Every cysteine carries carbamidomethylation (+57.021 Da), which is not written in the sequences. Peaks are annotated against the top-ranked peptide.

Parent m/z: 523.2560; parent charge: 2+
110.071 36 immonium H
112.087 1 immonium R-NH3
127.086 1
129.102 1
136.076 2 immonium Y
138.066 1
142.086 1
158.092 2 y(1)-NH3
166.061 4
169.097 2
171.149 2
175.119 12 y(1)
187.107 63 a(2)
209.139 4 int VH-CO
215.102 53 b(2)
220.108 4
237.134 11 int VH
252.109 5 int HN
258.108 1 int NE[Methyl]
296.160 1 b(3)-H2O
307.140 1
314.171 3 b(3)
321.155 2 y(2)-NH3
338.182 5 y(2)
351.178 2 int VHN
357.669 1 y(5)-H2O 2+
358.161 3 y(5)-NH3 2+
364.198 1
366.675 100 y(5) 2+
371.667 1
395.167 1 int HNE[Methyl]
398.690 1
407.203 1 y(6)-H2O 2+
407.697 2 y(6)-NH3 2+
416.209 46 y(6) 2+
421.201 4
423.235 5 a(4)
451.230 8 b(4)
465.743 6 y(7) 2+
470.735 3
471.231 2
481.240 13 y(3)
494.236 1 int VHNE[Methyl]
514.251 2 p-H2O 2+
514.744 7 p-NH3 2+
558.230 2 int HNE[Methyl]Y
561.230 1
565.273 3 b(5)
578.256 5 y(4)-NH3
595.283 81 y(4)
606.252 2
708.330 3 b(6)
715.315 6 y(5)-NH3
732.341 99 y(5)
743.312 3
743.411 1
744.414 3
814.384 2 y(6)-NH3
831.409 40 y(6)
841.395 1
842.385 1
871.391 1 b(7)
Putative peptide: DVVHNE[Methyl]YR [fairly confident]
Elemental formula: C45H68N14O15 | Precursor error: -1.3 ppm | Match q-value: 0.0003

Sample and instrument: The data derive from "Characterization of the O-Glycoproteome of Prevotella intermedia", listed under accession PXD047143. Sample organism: Prevotella intermedia ATCC 25611 = DSM 20706. Digest: trypsin. The instrument was Orbitrap Fusion Lumos.